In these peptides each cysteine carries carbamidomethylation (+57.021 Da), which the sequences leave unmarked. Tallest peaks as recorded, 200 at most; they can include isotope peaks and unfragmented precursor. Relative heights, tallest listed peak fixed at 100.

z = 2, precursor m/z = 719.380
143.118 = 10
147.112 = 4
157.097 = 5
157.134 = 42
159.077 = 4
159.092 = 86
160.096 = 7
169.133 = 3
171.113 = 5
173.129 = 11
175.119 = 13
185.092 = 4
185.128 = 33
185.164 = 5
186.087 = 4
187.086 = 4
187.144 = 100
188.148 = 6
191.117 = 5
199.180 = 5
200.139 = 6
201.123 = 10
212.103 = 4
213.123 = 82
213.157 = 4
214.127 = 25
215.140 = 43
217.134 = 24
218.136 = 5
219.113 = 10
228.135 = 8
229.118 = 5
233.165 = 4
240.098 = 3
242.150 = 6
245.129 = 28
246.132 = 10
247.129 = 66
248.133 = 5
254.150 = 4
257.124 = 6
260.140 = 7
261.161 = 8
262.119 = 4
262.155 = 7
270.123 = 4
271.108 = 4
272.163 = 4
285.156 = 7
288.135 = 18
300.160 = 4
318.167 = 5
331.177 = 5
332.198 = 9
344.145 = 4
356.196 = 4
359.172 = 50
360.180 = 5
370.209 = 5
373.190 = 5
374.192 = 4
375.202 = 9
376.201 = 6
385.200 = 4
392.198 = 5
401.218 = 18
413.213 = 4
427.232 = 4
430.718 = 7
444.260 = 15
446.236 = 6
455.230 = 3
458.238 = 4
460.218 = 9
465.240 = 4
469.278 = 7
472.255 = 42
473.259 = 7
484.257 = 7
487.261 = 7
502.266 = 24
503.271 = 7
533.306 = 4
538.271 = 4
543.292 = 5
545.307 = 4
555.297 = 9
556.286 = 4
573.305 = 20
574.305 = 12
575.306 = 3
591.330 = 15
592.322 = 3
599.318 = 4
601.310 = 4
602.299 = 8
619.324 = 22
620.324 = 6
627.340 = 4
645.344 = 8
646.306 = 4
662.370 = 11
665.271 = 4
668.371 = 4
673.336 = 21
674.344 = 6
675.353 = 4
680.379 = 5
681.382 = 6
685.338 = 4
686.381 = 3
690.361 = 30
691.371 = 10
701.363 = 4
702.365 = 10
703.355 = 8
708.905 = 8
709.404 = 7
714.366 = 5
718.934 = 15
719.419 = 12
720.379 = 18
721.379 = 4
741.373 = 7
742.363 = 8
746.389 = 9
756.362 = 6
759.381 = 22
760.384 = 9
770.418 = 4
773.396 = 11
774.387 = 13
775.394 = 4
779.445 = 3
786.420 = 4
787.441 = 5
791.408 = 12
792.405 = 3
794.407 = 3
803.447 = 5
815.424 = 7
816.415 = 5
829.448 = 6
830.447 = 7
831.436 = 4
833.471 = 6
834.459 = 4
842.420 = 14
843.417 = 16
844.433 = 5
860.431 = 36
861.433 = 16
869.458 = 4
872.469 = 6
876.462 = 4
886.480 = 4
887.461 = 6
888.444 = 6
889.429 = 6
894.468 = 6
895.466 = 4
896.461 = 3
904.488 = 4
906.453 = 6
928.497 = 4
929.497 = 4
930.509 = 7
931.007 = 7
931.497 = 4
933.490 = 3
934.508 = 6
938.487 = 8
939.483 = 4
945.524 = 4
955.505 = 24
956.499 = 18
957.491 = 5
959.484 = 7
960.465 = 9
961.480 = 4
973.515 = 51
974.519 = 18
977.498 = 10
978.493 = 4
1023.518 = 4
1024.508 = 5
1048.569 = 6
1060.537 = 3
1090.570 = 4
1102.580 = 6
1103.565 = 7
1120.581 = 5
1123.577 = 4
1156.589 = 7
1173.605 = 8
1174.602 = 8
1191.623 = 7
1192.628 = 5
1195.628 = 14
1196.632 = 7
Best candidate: TLWTPFNLFAID, firm, 99%
PTMs: none
Chemical formula: C71H100N14O18
Monoisotopic mass: 1436.7340 Da
Matched intensity: 39%
Cleavages seen: 9 of 11
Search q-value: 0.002
Fragment ions: 247.13 is y2; 318.17 is y3; 215.14 is b2; 401.22 is b3; 502.27 is b4; 599.32 is b5; 746.39 is b6; 860.43 is b7; 973.52 is b8; 1120.58 is b9; 1191.62 is b10; 229.12 is y2-18; 484.26 is b4-18; 842.42 is b7-18; 955.51 is b8-18; 1102.58 is b9-18; 1103.57 is b9-17; 1173.61 is b10-18; 187.14 is a2; 945.52 is a8; 332.20 is internal LFA; 359.17 is internal PFN; 375.20 is internal FNL; 460.22 is internal TPFN; 472.26 is internal PFNL; 619.32 is internal PFNLF; 690.36 is internal PFNLFA; 159.09 is imm. W; 160.10 is imm. W+i; 188.15 is a2+i; 248.13 is y2+i; 473.26 is internal PFNL+i; 503.27 is b4+i; 620.32 is internal PFNLF+i; 861.43 is b7+i; 974.52 is b8+i; 1174.60 is b10-18+i; 1192.63 is b10+i

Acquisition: In terms of species, the sample is from Arabidopsis thaliana. Experimental condition: strain: Columbia-0; material: germinating seeds; genotype: wild type; extract: total protein, chloroform/methanol precipitation, tryptic digest. The protein sample was treated with trypsin for digestion. Run on Q Exactive HF, fragmented with HCD.